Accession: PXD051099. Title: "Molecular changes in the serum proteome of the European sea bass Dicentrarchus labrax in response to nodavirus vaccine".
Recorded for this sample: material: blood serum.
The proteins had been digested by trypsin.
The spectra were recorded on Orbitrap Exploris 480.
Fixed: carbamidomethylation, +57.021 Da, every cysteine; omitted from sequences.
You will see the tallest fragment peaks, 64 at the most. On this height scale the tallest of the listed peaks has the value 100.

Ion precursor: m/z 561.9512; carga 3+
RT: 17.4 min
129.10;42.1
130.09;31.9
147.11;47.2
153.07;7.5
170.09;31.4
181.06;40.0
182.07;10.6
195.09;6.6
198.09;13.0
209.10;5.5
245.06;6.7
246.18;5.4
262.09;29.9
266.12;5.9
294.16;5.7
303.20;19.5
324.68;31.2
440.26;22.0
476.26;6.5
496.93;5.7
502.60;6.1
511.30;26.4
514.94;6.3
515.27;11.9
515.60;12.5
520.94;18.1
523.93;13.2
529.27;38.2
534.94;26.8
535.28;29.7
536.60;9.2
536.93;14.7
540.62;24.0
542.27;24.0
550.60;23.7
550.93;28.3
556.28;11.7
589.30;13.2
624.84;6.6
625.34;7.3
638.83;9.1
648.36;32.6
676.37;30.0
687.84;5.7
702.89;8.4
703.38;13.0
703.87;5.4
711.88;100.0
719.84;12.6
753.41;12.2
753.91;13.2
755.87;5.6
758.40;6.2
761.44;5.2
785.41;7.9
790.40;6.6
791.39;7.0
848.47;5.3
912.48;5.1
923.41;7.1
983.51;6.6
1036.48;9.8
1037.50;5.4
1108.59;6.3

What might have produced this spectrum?
NM(ox)ASRPYSIHAHGVK
Estimated probability: 0.99

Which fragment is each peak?
y1 (147.11) | y2 (246.18) | y3 (303.20) | y4 (440.26) | y5 (511.30) | y6 (648.36) | y6++ (324.68) | y7 (761.44) | y8 (848.47) | y10 (1108.59) | y12++ (676.37) | y13++ (711.88) | y14++ (785.41) | y14+++ (523.93) | b2 (262.09) | b8 (923.41) | b9 (1036.48) | b13++ (719.84) | y1-H2O (129.10) | y1-NH3 (130.09) | b2-CH4SO (198.09) | b2-NH3 (245.06) | p-CH4SO+++ (540.62) | p-NH3+++ (556.28) | internal HG (195.09) | internal HA (209.10) | internal AHG (266.12) | internal HGV (294.16)